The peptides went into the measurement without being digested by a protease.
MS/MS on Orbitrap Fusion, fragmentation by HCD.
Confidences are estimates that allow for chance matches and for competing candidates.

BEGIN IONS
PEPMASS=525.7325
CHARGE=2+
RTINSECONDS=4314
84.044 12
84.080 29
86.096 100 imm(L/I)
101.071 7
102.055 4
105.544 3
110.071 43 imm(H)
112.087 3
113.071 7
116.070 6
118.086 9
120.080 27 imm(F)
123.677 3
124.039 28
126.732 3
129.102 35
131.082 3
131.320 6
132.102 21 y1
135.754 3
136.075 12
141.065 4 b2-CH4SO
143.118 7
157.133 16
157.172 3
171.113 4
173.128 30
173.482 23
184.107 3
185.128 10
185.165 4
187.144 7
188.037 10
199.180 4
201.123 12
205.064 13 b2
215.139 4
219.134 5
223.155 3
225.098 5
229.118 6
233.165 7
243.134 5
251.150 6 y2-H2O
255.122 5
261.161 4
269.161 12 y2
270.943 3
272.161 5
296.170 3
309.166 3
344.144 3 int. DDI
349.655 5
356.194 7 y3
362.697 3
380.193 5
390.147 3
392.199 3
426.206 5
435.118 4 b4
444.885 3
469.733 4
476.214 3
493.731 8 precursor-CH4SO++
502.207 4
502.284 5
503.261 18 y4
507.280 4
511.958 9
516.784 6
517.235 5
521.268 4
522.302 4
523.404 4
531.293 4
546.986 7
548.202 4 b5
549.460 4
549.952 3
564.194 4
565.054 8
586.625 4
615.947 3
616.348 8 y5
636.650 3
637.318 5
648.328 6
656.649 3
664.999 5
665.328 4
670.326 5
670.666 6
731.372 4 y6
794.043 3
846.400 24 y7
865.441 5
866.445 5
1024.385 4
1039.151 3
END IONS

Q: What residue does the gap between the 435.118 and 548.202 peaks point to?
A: The gap is 113.084, which matches leucine or isoleucine (L/I), residue mass 113.084.

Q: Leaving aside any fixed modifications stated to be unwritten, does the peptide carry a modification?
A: Yes. Modification list: oxidation on M2.

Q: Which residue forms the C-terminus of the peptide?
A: The residue is leucine or isoleucine (L/I).

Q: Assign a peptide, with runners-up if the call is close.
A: GM[Oxidation]DDIFSHI
Probability correct: 0.99